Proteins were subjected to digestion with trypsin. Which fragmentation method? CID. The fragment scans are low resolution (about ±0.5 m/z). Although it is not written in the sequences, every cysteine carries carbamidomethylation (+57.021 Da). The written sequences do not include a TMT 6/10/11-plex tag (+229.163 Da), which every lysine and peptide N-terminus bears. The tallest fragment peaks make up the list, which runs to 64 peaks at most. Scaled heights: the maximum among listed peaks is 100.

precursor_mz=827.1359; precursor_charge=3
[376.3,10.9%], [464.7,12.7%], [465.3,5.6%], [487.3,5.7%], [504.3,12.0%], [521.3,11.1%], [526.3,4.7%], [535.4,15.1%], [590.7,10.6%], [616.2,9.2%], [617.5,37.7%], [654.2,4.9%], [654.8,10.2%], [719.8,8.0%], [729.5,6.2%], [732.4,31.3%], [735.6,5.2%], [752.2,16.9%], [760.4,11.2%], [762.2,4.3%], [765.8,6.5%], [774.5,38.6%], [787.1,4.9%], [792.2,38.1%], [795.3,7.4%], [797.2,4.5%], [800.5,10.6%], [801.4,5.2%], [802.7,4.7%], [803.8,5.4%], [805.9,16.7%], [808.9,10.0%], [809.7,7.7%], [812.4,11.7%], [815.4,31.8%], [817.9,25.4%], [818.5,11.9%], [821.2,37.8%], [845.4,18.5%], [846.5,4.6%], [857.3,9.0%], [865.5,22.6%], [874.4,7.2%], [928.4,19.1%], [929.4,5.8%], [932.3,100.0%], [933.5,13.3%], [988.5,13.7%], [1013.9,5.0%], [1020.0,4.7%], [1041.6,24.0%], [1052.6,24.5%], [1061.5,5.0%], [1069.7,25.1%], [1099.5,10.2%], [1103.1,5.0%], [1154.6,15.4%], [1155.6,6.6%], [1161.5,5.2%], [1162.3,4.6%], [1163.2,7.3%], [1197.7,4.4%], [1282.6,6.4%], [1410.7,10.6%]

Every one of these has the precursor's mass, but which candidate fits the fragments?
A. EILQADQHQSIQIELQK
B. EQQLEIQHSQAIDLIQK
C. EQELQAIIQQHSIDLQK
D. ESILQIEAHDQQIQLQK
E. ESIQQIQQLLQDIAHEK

Option C. The matched b and y ions number 7 for A, 13 for B, 26 for C, 9 for D and 9 for E.

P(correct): 99%
Interpreted peaks:
  774.5 b11++
  821.2 p-H2O+++
  617.5 y3
  732.4 y4
  817.9 b12++
  1069.7 y7
  1052.6 b16++ or y7-NH3
  1041.6 b7
  865.5 b13-H2O++
  928.4 b6
  845.4 y5
  1154.6 b8
  535.4 y7++
  464.7 b6++
  504.3 y2
  812.4 y12++
  521.3 b7++
  376.3 y1
  1410.7 b10
  808.9 b12-H2O++
  616.2 b3
  857.3 b5
  719.8 y10++
  874.4 b13++
  1155.6 b8 13C
  1282.6 b9
  729.5 b4
  929.4 b6 13C
  846.5 y5 13C
  1197.7 y8